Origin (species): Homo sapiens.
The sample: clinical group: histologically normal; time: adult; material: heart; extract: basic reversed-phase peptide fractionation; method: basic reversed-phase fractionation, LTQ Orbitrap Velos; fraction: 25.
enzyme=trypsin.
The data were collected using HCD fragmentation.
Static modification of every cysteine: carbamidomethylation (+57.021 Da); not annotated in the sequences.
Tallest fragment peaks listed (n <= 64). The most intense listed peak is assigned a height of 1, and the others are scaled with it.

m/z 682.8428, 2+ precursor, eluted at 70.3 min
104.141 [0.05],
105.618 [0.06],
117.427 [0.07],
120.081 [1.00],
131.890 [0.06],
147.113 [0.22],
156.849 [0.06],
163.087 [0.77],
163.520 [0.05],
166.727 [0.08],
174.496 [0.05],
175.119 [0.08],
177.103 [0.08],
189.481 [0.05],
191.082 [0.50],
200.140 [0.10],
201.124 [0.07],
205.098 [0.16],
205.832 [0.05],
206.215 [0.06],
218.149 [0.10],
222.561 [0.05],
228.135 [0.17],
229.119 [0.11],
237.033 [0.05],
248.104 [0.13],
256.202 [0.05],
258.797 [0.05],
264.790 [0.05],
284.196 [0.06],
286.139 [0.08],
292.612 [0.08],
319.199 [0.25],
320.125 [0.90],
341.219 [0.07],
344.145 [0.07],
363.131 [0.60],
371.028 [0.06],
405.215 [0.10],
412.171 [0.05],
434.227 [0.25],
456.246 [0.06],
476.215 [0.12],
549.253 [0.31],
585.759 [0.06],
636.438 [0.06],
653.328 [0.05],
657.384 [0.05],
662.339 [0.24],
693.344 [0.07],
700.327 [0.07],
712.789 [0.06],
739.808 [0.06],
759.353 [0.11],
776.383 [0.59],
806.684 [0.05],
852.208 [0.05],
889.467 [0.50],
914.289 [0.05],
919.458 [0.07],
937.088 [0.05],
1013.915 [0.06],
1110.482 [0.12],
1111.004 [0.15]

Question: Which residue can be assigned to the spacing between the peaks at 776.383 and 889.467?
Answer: The spacing of 113.084 matches leucine or isoleucine (L/I), whose residue mass is 113.084.

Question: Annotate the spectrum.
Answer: 147.11 (y1+ +K) | 218.15 (y2+ +A) | 319.20 (y3+ +T) | 434.23 (y4+ +D) | 549.25 (y5+ +D) | 662.34 (y6+ +I) | 776.38 (y7+ +N) | 889.47 (y8+ +L) | 191.08 (b1+ +(carb)-F) | 248.10 (b2+ +G) | 363.13 (b3+ +D) | 476.22 (b4+ +L) | 200.14 (y2-H2O+) | 201.12 (y2-NH3+) | 759.35 (y7-NH3+) | 163.09 (a1+) | 228.14 (internal LN) | 229.12 (internal DL) | 286.14 (internal GDL) | 341.22 (internal LLN) | 344.15 (internal IDD) | 456.25 (internal DLLN) | 120.08 (immonium F)

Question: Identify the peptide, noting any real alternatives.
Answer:
1. (carb)-FGDLLNIDDTAK (prob. 99%)

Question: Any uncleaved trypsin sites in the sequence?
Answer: There are none.

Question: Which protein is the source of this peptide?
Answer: Sorbin and SH3 domain-containing protein 1 (SORBS1, Q9BX66), residues 777 to 788.

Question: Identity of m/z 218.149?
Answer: Identity of m/z 218.149: y2+ - the last 2 residues (AK), charge 1+.